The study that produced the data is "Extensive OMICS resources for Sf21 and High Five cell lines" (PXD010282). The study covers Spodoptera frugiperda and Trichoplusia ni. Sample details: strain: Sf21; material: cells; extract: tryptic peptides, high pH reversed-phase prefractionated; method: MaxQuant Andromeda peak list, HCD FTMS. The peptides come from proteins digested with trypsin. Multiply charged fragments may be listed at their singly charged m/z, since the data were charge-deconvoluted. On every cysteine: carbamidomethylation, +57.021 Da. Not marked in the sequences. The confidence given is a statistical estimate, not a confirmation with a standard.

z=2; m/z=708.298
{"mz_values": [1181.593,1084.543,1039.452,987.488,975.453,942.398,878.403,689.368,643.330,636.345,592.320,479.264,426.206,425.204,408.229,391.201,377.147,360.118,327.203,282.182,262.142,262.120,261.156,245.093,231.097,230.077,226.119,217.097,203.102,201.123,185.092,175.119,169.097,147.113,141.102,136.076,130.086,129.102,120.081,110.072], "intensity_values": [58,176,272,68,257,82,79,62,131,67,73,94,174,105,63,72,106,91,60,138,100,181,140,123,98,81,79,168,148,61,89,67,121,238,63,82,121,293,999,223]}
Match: FNDPSM[Oxidation]NDAFNK (prob. 99%)
Mods: oxidation on M6; Calculated monoisotopic mass: 1414.5823 Da; Backbone bonds with an ion: 7 of 11; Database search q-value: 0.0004
Peaks accounted for:
147.113: y1
261.156: y2
408.229: y3
479.264: y4
942.398: y8
1039.452: y9
262.120: b2
377.147: b3
129.102: y1-18
130.086: y1-17
391.201: y3-17
878.403: y8-64
975.453: y9-64
245.093: b2-17
360.118: b3-17
185.092: int. PS
230.077: int. ND
120.081: F immonium